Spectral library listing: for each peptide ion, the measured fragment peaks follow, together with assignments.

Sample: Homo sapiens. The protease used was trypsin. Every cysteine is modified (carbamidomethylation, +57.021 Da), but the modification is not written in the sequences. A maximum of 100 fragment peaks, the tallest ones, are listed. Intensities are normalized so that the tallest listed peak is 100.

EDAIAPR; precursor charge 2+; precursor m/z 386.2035
141.102; 2,
143.118; 7,
147.066; 2,
147.113; 12,
149.045; 47,
149.074; 4,
150.045; 15,
151.042; 2,
155.082; 4,
155.119; 2,
157.109; 3 <y1-H2O>,
157.133; 8,
158.092; 9 <y1-NH3>,
159.077; 3,
159.092; 2,
167.055; 12,
168.056; 5,
171.113; 3,
173.093; 3,
175.119; 87 <y1>,
181.061; 4,
183.113; 2,
183.150; 5,
185.129; 2,
185.164; 8,
196.144; 2,
197.129; 3,
199.072; 5,
199.182; 2,
200.105; 2,
201.124; 2,
204.135; 2,
207.032; 11,
208.033; 8,
209.011; 4,
211.145; 3,
212.102; 6,
213.087; 2,
214.155; 2,
215.140; 2,
217.082; 4 <a2>,
221.084; 57,
222.085; 68,
223.082; 12,
225.043; 100,
226.043; 98,
227.041; 16,
227.067; 4 <b2-H2O>,
228.023; 7,
229.129; 2,
230.114; 2,
233.058; 2,
239.094; 32,
240.096; 41,
241.093; 6,
243.081; 2,
245.078; 5 <b2>,
246.128; 2,
272.172; 20 <y2>,
281.051; 9,
282.052; 19,
295.103; 13,
296.102; 44,
299.061; 14,
300.061; 29,
314.114; 6,
343.208; 45 <y3>,
363.119; 5,
365.184; 5,
368.202; 5,
369.187; 14,
383.197; 4,
399.209; 7,
435.264; 3,
449.261; 3,
456.296; 18 <y4>,
470.249; 4,
473.289; 3,
496.792; 4,
497.304; 4,
503.256; 3,
512.296; 13,
517.223; 2,
524.319; 3,
527.331; 18 <y5>,
530.300; 3,
531.292; 2,
561.251; 3,
566.323; 1,
567.304; 4,
572.349; 3,
601.337; 2,
623.326; 2,
630.350; 2,
640.350; 6,
642.353; 5 <y6>,
647.376; 2,
657.349; 2,
659.377; 5,
672.368; 3
Certainty: 0.99

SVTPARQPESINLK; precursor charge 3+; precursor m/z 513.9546
141.102; 2,
143.081; 2,
143.117; 5,
145.096; 3,
147.113; 29 <y1>,
155.081; 2,
157.096; 2,
159.113; 81 <a2>,
169.096; 2 <b2-H2O>,
171.112; 3 <int(TP-CO)>,
173.091; 4,
173.129; 10 <int(VT-CO)>,
175.119; 12,
183.111; 2 <int(VT-H2O)>,
185.090; 2,
187.108; 32 <b2>,
187.141; 5,
188.036; 4,
197.127; 3,
199.107; 3 <int(TP)>,
199.179; 3,
200.138; 3 <int(IN-CO)>,
201.123; 10 <int(VT)>,
215.138; 6,
217.080; 2 <int(ES)>,
228.134; 3 <int(IN)>,
229.116; 3,
231.096; 4,
242.147; 3,
243.133; 5,
244.129; 2,
249.087; 2,
251.066; 4,
260.196; 10 <y2>,
265.118; 8,
288.153; 5 <b3>,
291.165; 3,
293.112; 2,
301.120; 7,
313.186; 2,
315.166; 2 <int(SIN)>,
325.194; 2,
340.175; 3,
357.209; 4 <y3-NH3>,
374.241; 5 <y3>,
400.725; 3 <y7²⁺>,
406.188; 3,
483.257; 3,
495.152; 5,
497.264; 8,
497.753; 4,
498.601; 3,
504.245; 3,
574.348; 4 <y5>,
578.332; 6 <y10²⁺>,
578.824; 5,
579.316; 2,
580.311; 3,
589.303; 3,
597.326; 3,
624.346; 3,
626.326; 2,
628.330; 5,
646.331; 5,
655.363; 5,
668.369; 3 <y12-H2O²⁺>,
679.341; 4,
682.361; 3,
695.341; 2,
752.364; 2,
757.374; 9,
766.380; 5,
778.371; 5,
780.398; 3,
799.398; 2,
800.430; 7,
824.385; 5,
831.453; 12,
851.448; 2,
856.423; 4,
867.425; 5,
879.462; 7,
914.431; 5,
969.462; 3,
980.502; 6,
993.506; 9,
1078.580; 4,
1082.551; 3,
1094.551; 6,
1094.559; 5,
1095.539; 4,
1106.584; 10,
1129.570; 5,
1179.633; 3,
1234.681; 6 <y11-H2O>,
1235.661; 4 <y11-NH3>,
1252.697; 100 <y11>,
1310.708; 5,
1336.713; 6 <y12-NH3>,
1353.748; 54 <y12>
Certainty: 0.99

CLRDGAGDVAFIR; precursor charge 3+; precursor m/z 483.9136
141.102; 2,
143.082; 8,
143.118; 5 <int(VA-CO)>,
147.077; 3,
147.113; 7,
155.081; 1,
157.061; 1,
157.110; 1,
157.133; 1,
158.092; 3 <y1-NH3>,
159.113; 3,
171.114; 3 <int(VA)>,
173.056; 3 <int(DG)>,
173.129; 2,
175.072; 5,
175.119; 21 <y1>,
183.148; 1,
185.166; 3,
187.108; 6,
191.085; 7,
191.118; 5 <int(AF-CO)>,
199.181; 2,
201.124; 4,
213.159; 1,
219.080; 4,
219.113; 6 <int(AF)>,
226.119; 3,
227.102; 2,
228.135; 1,
233.165; 5,
246.096; 1,
246.127; 4 <a2>,
249.052; 2,
251.068; 3,
256.130; 12,
270.182; 2,
271.177; 6 <y2-NH3>,
274.141; 3,
288.202; 8 <y2>,
307.146; 6,
310.212; 2,
318.179; 2 <int(VAF)>,
320.189; 3,
321.192; 7,
325.683; 1,
337.158; 1 <b6²⁺>,
356.229; 3,
370.701; 4,
373.172; 2,
378.182; 5,
391.184; 2,
418.241; 1 <y3-NH3>,
421.189; 2,
424.161; 10,
430.227; 2 <b3>,
435.271; 31 <y3>,
457.163; 3,
466.218; 11,
469.314; 2,
489.281; 2 <y4-NH3>,
506.309; 72 <y4>,
514.300; 3,
525.257; 2,
535.273; 3,
566.324; 1,
572.243; 2,
574.259; 1,
582.269; 21,
583.358; 4,
585.249; 1 <b5-NH3>,
588.807; 1 <y11²⁺>,
602.270; 11 <b5>,
605.375; 16 <y5>,
621.269; 10,
643.341; 2,
645.312; 12 <a6>,
645.326; 5,
648.313; 5,
649.316; 6,
650.337; 6,
673.308; 7 <b6>,
695.354; 20,
702.334; 2 <a7>,
703.348; 1,
706.339; 3,
720.398; 6 <y6>,
730.336; 5 <b7>,
740.395; 4,
747.370; 4,
748.384; 13,
773.364; 2,
774.382; 1,
777.426; 9 <y7>,
794.418; 6,
822.414; 2,
827.350; 1 <b8-H2O>,
828.331; 3 <b8-NH3>,
845.355; 100 <b8>,
944.413; 2 <b9>,
1149.581; 4
Certainty: 0.99

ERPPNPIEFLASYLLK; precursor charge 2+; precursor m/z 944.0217
147.113; 8 <y1>,
159.091; 2,
175.119; 2,
183.150; 1,
187.143; 1,
200.105; 1,
201.124; 2,
215.139; 1,
219.174; 8,
227.102; 1,
243.135; 2,
259.095; 1,
260.197; 5 <y2>,
266.174; 4,
269.125; 2 <b2-NH3>,
270.108; 2,
286.152; 2 <b2>,
355.199; 2,
373.280; 1 <y3>,
430.229; 3,
461.722; 1,
467.237; 3 <b8²⁺>,
536.353; 1 <y4>,
597.321; 6 <b10²⁺>,
632.841; 5 <b11²⁺>,
648.314; 1,
667.344; 4 <b12-H2O²⁺>,
741.378; 10,
746.400; 1,
748.878; 1 <b13-H2O²⁺>,
755.407; 1,
772.405; 1,
801.440; 2 <y14²⁺>,
858.404; 1,
905.488; 1 <a8>,
926.453; 2,
933.487; 4 <b8>,
935.014; 3 <prec-H2O²⁺>,
935.506; 3 <prec-NH3²⁺>,
936.452; 3,
956.535; 3,
1080.552; 10 <b9>,
1081.573; 2,
1194.583; 1,
1229.618; 1,
1264.672; 5 <b11>,
1292.675; 1,
1333.701; 5 <b12-H2O>,
1337.694; 3,
1351.707; 3 <b12>,
1514.766; 11 <b13>,
1599.880; 3,
1602.937; 2,
1627.847; 9 <b14>,
1713.941; 2,
1740.954; 2 <b15>,
1741.896; 2,
1887.036; 100 <prec>
Certainty: 0.99